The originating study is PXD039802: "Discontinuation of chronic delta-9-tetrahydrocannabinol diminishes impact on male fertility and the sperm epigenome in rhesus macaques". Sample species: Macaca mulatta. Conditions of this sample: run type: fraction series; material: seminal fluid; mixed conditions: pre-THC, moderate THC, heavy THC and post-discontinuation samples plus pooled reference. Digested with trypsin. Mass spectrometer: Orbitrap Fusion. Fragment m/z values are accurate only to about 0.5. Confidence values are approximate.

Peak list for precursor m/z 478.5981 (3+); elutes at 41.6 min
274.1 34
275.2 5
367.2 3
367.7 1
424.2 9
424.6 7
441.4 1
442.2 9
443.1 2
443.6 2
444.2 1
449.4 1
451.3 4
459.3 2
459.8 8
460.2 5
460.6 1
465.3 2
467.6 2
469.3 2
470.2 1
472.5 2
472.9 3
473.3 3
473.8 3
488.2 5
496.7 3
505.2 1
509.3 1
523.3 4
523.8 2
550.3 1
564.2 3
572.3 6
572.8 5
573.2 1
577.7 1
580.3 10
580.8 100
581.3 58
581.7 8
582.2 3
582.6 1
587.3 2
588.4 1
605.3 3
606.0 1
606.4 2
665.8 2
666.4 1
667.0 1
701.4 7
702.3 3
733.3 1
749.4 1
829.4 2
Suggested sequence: [TMTpro]-HYQNVVDVR (0.99)
Modifications: a TMTpro tag on the N-terminus; Elemental formula: C57[13C]7H101N17[15N]2O18; Theoretical neutral mass: 1432.7748 Da; Error: -1.6 ppm; Matched intensity: 52%; Bonds covered: 7 of 8; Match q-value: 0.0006; Precursor neutral mass: 1432.772 Da; Cleavage: one end was not made by the enzyme
Peak annotations: 274.1 -> y2, 367.2 -> b3^2, 424.2 -> b4^2, 442.2 -> b1, 443.1 -> b1 M+1, 488.2 -> y4, 496.7 -> y8^2, 523.3 -> b6^2, 580.8 -> b7^2, 605.3 -> b2, 701.4 -> y6, 702.3 -> y6 M+1